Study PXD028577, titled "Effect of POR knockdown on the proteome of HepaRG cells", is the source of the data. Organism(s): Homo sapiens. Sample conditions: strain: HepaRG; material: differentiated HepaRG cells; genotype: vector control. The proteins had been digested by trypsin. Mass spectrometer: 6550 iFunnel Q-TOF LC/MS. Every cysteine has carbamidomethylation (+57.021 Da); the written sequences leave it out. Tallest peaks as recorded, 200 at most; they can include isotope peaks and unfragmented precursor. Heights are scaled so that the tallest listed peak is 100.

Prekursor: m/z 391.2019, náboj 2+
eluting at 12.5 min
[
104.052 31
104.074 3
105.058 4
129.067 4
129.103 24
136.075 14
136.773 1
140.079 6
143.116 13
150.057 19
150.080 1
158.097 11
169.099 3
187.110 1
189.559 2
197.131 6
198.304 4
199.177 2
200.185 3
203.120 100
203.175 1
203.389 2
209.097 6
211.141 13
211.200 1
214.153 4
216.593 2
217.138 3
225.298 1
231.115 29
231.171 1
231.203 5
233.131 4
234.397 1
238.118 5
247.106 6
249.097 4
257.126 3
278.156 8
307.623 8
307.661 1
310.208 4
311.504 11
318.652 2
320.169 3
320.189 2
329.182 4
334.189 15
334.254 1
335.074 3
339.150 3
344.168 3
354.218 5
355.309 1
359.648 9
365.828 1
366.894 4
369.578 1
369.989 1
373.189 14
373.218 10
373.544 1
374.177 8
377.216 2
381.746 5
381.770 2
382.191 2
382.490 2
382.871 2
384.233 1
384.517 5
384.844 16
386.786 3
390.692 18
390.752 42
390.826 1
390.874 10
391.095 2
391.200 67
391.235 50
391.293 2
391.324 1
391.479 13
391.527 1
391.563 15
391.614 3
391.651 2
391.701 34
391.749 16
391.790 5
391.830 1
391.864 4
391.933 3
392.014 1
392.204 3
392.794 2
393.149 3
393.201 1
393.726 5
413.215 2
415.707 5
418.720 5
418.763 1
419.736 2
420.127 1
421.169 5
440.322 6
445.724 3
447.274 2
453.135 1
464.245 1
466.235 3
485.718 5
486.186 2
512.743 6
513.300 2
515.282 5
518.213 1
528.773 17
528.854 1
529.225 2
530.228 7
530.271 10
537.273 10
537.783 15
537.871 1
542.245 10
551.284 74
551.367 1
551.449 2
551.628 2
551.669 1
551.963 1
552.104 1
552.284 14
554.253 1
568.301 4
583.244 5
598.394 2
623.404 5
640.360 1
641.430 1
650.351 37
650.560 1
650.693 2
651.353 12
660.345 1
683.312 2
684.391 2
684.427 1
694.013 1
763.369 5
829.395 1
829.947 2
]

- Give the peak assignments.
  278.156 is y(2) +MK | 377.216 is y(3) +V | 551.284 is y(5) +SS | 650.351 is y(6) +V | 231.115 is b(2) +MV | 129.103 is y(1)-H2O | 203.120 is a(2) | 382.191 is prec-H2O++ | 391.200 is prec++ | 104.052 is imm M | 651.353 is y(6) isotope

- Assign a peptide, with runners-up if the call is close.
  MVSSVMK, fairly high, 90%

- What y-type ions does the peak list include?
  y2, y3, y5 and y6.

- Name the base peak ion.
  What appears at m/z 203.120 is a(2), namely the first 2 residues (MV), charge 1+, minus CO.

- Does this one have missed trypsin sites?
  None were missed.